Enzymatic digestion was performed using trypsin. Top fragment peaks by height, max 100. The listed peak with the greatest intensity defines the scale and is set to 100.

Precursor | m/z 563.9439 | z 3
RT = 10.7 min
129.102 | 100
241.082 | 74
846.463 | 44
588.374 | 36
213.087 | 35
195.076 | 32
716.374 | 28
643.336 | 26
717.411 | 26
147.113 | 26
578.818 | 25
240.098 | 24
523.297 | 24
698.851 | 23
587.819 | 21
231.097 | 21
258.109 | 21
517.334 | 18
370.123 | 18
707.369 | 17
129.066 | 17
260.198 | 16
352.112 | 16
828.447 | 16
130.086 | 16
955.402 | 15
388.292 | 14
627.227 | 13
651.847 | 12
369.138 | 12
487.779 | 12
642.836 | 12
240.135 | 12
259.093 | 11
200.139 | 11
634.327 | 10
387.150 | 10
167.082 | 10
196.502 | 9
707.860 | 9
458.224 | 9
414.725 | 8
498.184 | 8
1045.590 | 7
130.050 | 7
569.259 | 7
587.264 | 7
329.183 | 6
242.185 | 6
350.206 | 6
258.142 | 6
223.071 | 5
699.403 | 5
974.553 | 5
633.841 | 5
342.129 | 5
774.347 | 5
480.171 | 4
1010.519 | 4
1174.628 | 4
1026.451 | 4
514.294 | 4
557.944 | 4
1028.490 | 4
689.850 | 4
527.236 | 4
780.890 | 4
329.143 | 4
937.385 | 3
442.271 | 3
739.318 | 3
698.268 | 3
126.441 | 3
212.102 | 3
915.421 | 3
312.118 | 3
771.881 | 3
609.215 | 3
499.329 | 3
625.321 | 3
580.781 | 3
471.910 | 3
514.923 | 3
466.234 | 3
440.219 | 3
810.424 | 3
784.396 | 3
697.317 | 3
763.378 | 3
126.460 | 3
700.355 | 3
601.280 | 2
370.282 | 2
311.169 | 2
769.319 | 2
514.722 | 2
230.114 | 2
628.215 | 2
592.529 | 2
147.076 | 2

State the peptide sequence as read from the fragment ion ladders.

In neutral form, the 3+ precursor at m/z 563.9439 has a mass of 1688.810 Da.

y ions, from the C-terminus, starting at water plus a proton (19.018):
y1 147.113: +128.095 = K
y2 260.198: +113.085 = L/I
y3 388.292: +128.094 = K
y4 517.334: +129.042 = E
y5 588.374: +71.040 = A
y6 717.411: +129.037 = E
y7 846.463: +129.052 = E
y8 974.553: +128.090 = K
y9 1045.590: +71.037 = A
y10 1174.628: +129.038 = E
Subtracting the last y ion from MH+: 515.19 = a gap, left open

Sequence with mass gaps: {515.19}EAKEEAEKLK. Mass does not tell L from I, so L stands for either.

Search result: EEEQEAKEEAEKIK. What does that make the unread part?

EEEQ weighs 515.186, for the gap of 515.19.
The peptide's calculated mass is 1688.810 Da.

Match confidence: 99%
Marked peaks: y1-H2O 129.102, y1-NH3 130.086, y1 147.113, AK internal 200.139, EQ-CO internal 230.114, a2 231.097, EQ-H2O internal 240.098, KE-H2O internal 240.135, b2-H2O 241.082, y2-H2O 242.185, EQ internal 258.109, KE internal 258.142, b2 259.093, y2 260.198, EAK-H2O internal 311.169, QEA internal 329.143, EAK internal 329.183, y6-H2O 2+ 350.206, EEQ-H2O internal 369.138, b3-H2O 370.123, y3-H2O 370.282, EEQ internal 387.150, y3 388.292, y7-H2O 2+ 414.725, EAKE internal 458.224, y8 2+ 487.779, b4-H2O 498.184, y4-H2O 499.329, y9-H2O 2+ 514.294, y4 517.334, y9 2+ 523.297, p-H2O 3+ 557.944, y10-H2O 2+ 578.818, y10 2+ 587.819, y5 588.374, b5-H2O 627.227, b5-NH3 628.215, y11-H2O 2+ 642.836, y11-NH3 2+ 643.336, y11 2+ 651.847, b6-H2O 698.268, y6-H2O 699.403, y12-H2O 2+ 707.369, y12-NH3 2+ 707.860, y12 2+ 716.374, y6 717.411, y13-H2O 2+ 771.881, y13 2+ 780.890, y7-H2O 828.447, y7 846.463, b8-H2O 955.402, y8 974.553, y9 1045.590, y10 1174.628